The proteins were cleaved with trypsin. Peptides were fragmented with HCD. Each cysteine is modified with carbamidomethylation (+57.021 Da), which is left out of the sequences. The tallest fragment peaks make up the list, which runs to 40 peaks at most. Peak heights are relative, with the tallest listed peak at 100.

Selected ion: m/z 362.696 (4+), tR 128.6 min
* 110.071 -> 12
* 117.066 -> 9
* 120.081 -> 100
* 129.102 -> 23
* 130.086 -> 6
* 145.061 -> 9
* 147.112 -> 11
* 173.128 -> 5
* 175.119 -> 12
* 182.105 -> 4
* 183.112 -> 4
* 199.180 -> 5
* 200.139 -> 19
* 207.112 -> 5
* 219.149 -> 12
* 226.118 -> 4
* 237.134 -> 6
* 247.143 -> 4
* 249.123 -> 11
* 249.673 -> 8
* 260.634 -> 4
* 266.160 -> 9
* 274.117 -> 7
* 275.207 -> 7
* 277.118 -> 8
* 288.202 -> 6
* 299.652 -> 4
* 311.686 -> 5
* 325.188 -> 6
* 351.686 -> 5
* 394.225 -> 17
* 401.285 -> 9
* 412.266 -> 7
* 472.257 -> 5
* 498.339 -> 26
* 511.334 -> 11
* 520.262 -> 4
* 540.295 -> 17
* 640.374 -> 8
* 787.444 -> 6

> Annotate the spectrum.
y1 = 147.112; y2 = 275.207; y3 = 412.266; y4 = 511.334; y5 = 640.374; y6 = 787.444; y6^2 = 394.225; b2 = 145.061; y1-H2O = 129.102; y1-NH3 = 130.086; y5-H2O^2 = 311.686; b3-H2O = 274.117; a2 = 117.066; int. FV-CO = 219.149; int. VH = 237.134; int. FV = 247.143; int. FE-CO = 249.123; int. HK = 266.160; int. FE = 277.118; immonium H = 110.071; immonium F = 120.081

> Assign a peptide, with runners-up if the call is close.
1) GSFVNGVFEVHKK, probability 99%

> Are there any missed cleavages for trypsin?
n = 1; after K12.

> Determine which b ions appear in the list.
b2.

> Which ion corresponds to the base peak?
The signal at m/z 120.081 corresponds to immonium F, namely the immonium ion of phenylalanine.